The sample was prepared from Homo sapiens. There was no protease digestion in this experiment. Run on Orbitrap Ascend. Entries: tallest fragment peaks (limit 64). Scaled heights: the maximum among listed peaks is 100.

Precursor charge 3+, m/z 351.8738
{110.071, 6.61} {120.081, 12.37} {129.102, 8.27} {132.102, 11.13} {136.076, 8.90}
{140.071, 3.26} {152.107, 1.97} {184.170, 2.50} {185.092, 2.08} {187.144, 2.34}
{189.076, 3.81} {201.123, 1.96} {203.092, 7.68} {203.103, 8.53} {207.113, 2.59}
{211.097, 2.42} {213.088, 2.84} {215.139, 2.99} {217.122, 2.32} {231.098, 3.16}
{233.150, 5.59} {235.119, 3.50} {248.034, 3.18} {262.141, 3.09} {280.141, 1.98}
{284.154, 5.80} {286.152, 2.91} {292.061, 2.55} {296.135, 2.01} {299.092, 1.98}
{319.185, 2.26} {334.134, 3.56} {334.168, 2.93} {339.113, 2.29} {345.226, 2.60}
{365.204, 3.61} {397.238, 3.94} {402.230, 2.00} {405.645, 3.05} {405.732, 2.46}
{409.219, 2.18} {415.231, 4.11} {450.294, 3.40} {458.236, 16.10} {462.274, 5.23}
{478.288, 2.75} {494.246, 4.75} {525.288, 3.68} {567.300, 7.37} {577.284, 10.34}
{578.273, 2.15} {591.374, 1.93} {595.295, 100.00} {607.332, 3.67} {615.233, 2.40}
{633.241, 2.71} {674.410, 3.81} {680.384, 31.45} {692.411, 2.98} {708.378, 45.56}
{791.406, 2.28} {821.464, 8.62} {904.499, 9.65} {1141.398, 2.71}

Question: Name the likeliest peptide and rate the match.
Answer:
  TEARHILTL: 0.98

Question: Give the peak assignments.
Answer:
  132.102 y1
  233.150 y2
  231.098 b2
  458.236 b4
  595.295 b5
  708.378 b6
  821.464 b7
  215.139 y2-H2O
  213.088 b2-H2O
  577.284 b5-H2O
  578.273 b5-NH3
  402.230 b7-H2O^2
  904.499 b8-H2O
  203.103 a2
  567.300 a5
  680.384 a6
  365.204 internal ARH
  478.288 internal ARHI
  494.246 internal EARH
  110.071 immonium H

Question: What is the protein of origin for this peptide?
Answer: Poly(A) RNA polymerase GLD2 (TENT2, Q6PIY7), residues 233 to 241.

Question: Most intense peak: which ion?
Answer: What appears at m/z 595.295 is b5, namely the first 5 residues (TEARH), charge 1+.